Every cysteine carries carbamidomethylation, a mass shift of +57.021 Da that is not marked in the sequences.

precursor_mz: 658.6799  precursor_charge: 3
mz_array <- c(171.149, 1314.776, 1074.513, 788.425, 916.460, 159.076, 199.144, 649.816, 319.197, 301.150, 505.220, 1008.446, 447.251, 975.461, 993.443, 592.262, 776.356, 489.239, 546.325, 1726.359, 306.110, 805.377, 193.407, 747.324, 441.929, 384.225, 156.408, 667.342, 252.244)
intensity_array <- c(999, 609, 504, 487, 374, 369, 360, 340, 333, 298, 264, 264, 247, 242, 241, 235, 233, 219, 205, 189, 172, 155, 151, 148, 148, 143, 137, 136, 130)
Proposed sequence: VVANVSNVSSTQNQVQTAK
Confidence: 0.90
Modified residues: none
Elemental formula: C81H140N26O31
Calculated monoisotopic mass: 1973.0178 Da
Bonds covered: 6 of 18
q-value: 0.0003
Measured neutral mass: 1973.018 Da
Residues whose order the peaks leave open: A3-N4, V5-Q12, N13-Q14, T17-K19
Annotation: a2 (171.149), y7 (788.425), b2 (199.144), y3 (319.197), int NVS (301.150), y4 (447.251), y5 (546.325), b4 (384.225), b7-NH3 (667.342)

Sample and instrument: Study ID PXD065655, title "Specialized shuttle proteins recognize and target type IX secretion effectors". The sample was taken from Flavobacterium johnsoniae. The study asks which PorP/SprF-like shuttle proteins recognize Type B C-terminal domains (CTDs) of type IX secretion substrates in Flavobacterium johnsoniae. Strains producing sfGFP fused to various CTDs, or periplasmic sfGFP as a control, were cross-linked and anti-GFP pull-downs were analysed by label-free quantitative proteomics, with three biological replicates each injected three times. Conditions of this sample: strain: CJ1827 (streptomycin-resistant derivative of ATCC 17061); material: cell lysate; medium: Casitone Yeast Extract (CYE); extract: anti-GFP co-immunoprecipitation after DSSO cross-linking. Enzyme: trypsin. Instrument for these spectra: Q Exactive Plus. The software merged each recognised isotope cluster into one peak at charge 1.